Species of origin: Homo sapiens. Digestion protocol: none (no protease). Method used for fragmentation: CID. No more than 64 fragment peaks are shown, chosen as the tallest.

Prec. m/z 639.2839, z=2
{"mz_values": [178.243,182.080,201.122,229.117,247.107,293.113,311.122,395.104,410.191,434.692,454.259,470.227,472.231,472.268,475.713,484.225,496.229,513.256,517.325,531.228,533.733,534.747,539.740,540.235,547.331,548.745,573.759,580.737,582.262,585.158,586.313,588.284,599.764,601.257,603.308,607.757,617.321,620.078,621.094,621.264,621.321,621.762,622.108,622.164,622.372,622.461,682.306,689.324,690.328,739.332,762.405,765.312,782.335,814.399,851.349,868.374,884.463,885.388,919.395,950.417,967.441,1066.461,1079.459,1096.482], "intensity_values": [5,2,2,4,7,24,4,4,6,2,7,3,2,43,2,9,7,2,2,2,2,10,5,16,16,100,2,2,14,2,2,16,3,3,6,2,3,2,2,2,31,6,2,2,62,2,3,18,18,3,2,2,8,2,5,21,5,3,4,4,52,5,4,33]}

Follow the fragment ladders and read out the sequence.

Precursor (2+) at m/z 639.2839: neutral mass 1276.553 Da.

From the C-terminus, the y series, with water plus one proton (19.018) as its origin:
y1 182.080: +163.062 = Y
y2 311.122: +129.042 = E
y3 410.191: +99.069 = V
y? 782.335: +372.144 = possibly W + W
y? 919.395: +137.060 = H
y? 1066.461: +147.066 = F
From the last y ion up to MH+: 211.10 = maybe N + P; order not shown

The b-ion series, read from the N-terminus, with a start of 1.007 (one proton):
b? 496.229: +495.222 = residues not identified by this step
b? 682.306: +186.077 = W
b? 739.332: +57.026 = G
b? 868.374: +129.042 = E
b? 967.441: +99.067 = V
b? 1096.482: +129.041 = E
MH+ less water exceeds the last b ion by 163.07, corresponding to Y

The steps fix <211.10>FHWGEVEY, where a mass stands for residues that they leave open.

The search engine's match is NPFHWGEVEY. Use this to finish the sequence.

Gap 211.10 -> NP (211.096)
The whole peptide comes to 1276.551 Da, against 1276.553 measured.

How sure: high
Annotated peaks: 182.08 = y1, 311.12 = y2, 410.19 = y3, 782.34 = y6, 919.40 = y7, 1066.46 = y8, 533.73 = y8^2, 582.26 = y9^2, 496.23 = b4, 682.31 = b5, 739.33 = b6, 868.37 = b7, 434.69 = b7^2, 967.44 = b8, 484.23 = b8^2, 1096.48 = b9, 548.75 = b9^2, 293.11 = y2-H2O, 851.35 = b7-NH3, 950.42 = b8-NH3, 475.71 = b8-NH3^2, 1079.46 = b9-NH3, 539.74 = b9-H2O^2, 540.24 = b9-NH3^2, 201.12 = int(EV-CO), 229.12 = int(EV)